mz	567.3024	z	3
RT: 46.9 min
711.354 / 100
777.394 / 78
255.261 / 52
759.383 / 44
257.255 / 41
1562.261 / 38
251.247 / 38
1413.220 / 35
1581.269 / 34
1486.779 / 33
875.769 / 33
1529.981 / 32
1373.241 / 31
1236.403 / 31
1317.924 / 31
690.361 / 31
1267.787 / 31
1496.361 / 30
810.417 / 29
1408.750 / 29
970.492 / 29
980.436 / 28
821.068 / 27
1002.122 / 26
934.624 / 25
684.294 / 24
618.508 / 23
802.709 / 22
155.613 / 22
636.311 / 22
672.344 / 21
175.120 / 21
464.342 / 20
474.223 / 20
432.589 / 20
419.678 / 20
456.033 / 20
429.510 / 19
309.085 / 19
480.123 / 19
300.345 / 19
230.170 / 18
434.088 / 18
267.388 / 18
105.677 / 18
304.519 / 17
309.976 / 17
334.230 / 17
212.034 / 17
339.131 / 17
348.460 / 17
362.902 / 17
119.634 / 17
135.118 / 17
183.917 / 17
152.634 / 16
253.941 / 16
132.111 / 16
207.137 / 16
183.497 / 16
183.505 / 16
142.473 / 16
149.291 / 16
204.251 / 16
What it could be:
1. (tmt)-AGSASSSLVGSPAHSR 90%
PTMs: a TMT 6/10/11-plex tag on the N-terminus
Molecular formula: C67[13C]4H119N22[15N]O25
Error: +0.1 ppm
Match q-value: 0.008
Species: Mytilus galloprovincialis
Residues the ladder does not order: A1-S6, G10-S15
Ion assignments:
711.354 / 100 y7
777.394 / 78 b7
255.261 / 52 unassigned
759.383 / 44 b7-H2O
257.255 / 41 unassigned
1562.261 / 38 unassigned
251.247 / 38 unassigned
1413.220 / 35 unassigned
1581.269 / 34 unassigned
1486.779 / 33 unassigned
875.769 / 33 unassigned
1529.981 / 32 unassigned
1373.241 / 31 unassigned
1236.403 / 31 unassigned
1317.924 / 31 unassigned
690.361 / 31 b6
1267.787 / 31 unassigned
1496.361 / 30 unassigned
810.417 / 29 y8
1408.750 / 29 unassigned
970.492 / 29 unassigned
980.436 / 28 unassigned
821.068 / 27 unassigned
1002.122 / 26 unassigned
934.624 / 25 unassigned
684.294 / 24 unassigned
618.508 / 23 unassigned
802.709 / 22 unassigned
155.613 / 22 unassigned
636.311 / 22 unassigned
672.344 / 21 b6-H2O
175.120 / 21 y1
464.342 / 20 unassigned
474.223 / 20 unassigned
432.589 / 20 unassigned
419.678 / 20 unassigned
456.033 / 20 unassigned
429.510 / 19 unassigned
309.085 / 19 unassigned
480.123 / 19 unassigned
300.345 / 19 unassigned
230.170 / 18 cleaved tag
434.088 / 18 unassigned
267.388 / 18 unassigned
105.677 / 18 unassigned
304.519 / 17 unassigned
309.976 / 17 unassigned
334.230 / 17 unassigned
212.034 / 17 unassigned
339.131 / 17 unassigned
348.460 / 17 unassigned
362.902 / 17 unassigned
119.634 / 17 unassigned
135.118 / 17 unassigned
183.917 / 17 unassigned
152.634 / 16 unassigned
253.941 / 16 unassigned
132.111 / 16 unassigned
207.137 / 16 unassigned
183.497 / 16 unassigned
183.505 / 16 unassigned
142.473 / 16 unassigned
149.291 / 16 unassigned
204.251 / 16 unassigned

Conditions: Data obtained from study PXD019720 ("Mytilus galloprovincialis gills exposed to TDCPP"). The sample was sourced from Mytilus galloprovincialis. Experimental condition: run type: fraction series; material: gills; mixed conditions: control, solvent control (acetone) and TDCPP 10 µg/L at 7 and 28 days; extract: high pH reversed-phase peptide fraction; fraction: fraction 8. Peptides were produced with trypsin as the protease. The mass spectrometer was LTQ Orbitrap Elite.